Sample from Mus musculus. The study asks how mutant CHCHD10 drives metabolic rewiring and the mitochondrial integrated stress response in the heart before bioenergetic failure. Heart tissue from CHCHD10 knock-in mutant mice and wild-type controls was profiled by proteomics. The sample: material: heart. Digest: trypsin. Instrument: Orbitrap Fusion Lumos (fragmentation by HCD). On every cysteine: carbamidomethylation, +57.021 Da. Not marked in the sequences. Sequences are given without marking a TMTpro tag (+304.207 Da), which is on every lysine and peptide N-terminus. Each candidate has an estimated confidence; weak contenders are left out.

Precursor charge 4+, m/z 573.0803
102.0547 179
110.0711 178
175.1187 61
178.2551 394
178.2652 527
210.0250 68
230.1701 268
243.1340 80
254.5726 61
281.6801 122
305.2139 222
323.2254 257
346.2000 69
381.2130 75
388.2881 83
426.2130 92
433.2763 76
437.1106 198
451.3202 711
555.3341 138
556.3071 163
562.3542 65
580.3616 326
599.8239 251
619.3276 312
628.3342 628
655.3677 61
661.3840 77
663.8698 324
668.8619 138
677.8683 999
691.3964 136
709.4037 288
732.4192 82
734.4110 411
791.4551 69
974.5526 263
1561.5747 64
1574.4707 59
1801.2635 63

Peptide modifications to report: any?
The answer is no.

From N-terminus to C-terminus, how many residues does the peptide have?
It has 15 residues.

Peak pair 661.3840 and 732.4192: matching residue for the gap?
Between the peaks lies a gap of 71.0352, matching alanine (A), for which the residue mass is 71.0371.

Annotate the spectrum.
y1 +K at 451.32, y2 +E at 580.36, y3 +E at 709.40, b1 +Q at 433.28, b3 +LD at 661.38, b4 +A at 732.42, b6 +LE at 974.55, b7(2+) +H at 556.31, b8(2+) +S at 599.82, b9(2+) +G at 628.33, b10(2+) +V at 677.87, b11(2+) +L at 734.41, y2-18 at 562.35, y2-18(2+) at 281.68, y3-18 at 691.40, y3-18(2+) at 346.20, b9-18(2+) at 619.33, b10-18(2+) at 668.86, LE internal at 243.13, imm(E) at 102.05, imm(H) at 110.07, cleaved tag at 305.21

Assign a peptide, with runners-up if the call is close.
QLDALEHSGVLLEEK (secure, 99%)

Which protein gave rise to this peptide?
MICAL-like protein 1 (Micall1, Q8BGT6), residues 701 to 715.

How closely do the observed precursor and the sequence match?
Computed m/z 573.0791, giving +2.1 ppm error.

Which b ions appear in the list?
b1, b3, b4, b6, b7, b8, b9, b10 and b11.

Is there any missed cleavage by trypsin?
No site was missed.